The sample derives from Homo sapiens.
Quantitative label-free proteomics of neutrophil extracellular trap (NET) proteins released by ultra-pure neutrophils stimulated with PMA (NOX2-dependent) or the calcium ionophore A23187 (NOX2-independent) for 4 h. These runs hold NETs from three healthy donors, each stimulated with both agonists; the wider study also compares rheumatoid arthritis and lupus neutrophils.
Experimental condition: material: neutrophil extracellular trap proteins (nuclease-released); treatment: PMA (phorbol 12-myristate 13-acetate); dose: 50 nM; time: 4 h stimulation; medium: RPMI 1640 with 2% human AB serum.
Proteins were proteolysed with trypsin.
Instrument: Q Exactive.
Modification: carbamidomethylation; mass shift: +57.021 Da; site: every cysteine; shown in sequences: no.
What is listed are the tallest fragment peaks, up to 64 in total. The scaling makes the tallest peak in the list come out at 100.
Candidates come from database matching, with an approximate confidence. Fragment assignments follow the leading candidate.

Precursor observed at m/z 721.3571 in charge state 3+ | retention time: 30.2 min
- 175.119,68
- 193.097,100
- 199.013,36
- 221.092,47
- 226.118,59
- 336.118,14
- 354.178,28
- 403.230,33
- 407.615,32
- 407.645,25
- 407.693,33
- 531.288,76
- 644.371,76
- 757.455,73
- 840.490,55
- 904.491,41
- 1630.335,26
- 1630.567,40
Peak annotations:
193.097  a(2)
531.288  y(4)
644.371  y(5)
757.455  y(6)
175.119  y(1)
226.118  internal-PQ
840.490  y(7)-CH4SO
221.092  b(2)
904.491  y(7)
403.230  y(3)
354.178  internal-PQQ
336.118  b(3)
Top hit: GYDPQQNLNDLM[+15.9949]LLQLDR, probability 90%
Formula: C92H148N26O32S
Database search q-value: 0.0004
Peptide ends: one end was not made by the enzyme
Stretches of unproven order: G1-Y2, P4-L11, L16-D17